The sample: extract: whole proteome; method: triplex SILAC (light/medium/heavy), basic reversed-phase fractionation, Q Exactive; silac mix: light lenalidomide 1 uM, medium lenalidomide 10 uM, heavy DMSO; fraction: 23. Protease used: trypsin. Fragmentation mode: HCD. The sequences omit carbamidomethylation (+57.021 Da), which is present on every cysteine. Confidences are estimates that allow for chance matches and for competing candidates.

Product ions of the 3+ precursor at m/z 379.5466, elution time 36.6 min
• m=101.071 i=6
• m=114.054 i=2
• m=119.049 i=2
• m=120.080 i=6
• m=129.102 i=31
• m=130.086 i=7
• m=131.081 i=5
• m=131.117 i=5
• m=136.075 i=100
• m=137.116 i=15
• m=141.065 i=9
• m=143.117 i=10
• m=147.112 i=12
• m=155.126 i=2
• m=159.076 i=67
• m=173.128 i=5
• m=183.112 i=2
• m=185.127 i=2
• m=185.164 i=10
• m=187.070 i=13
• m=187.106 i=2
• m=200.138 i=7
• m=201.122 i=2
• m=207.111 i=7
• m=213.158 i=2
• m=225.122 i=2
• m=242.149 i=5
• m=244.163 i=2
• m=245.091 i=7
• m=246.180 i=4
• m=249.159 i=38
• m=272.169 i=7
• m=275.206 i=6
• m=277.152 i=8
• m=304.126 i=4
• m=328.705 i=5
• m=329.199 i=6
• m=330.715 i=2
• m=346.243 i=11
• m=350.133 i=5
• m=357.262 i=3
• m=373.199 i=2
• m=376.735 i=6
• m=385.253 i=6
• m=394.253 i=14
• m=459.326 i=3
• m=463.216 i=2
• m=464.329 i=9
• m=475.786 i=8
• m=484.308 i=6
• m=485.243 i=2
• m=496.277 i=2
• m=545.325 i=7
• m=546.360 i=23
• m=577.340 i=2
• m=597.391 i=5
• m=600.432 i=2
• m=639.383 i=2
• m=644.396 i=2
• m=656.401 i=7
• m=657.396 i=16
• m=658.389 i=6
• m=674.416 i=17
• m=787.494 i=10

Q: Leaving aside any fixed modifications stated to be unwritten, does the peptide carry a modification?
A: No modifications to list.

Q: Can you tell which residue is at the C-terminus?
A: Lysine (K)

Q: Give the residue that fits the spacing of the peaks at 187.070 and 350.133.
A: The interval measures 163.063 and matches tyrosine (Y), residue mass 163.063.

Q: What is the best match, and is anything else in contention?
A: DAYLQSLAKK
Probability: 99%

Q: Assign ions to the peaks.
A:
mz,ion
136.075,immonium Y
159.076,a2+
249.159,int. YL-CO
129.102,y1-H2O+
546.360,y5+
674.416,y6+
394.253,y7++
187.070,b2+
147.112,y1+
346.243,y3+
787.494,y7+
475.786,y8++
277.152,int. YL
200.138,int. AK
656.401,y6-H2O+
130.086,y1-NH3+
329.199,y6-NH3++
275.206,y2+
101.071,immonium Q
242.149,int. LQ
173.128,int. SL-CO
328.705,y6-H2O++
350.133,b3+
459.326,y4+
183.112,int. SL-H2O
201.122,int. SL
185.127,int. LA
463.216,b4+

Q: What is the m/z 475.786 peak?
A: Assignment for m/z 475.786: y8++, i.e. the last 8 residues (YLQSLAKK), charge 2+.

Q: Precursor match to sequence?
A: Calculated m/z 379.5485 implies an error of -5.1 ppm.

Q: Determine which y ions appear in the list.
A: y1, y2, y3, y4, y5, y6, y7 and y8.

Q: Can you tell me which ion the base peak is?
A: It is immonium Y at m/z 136.075: the immonium ion of tyrosine.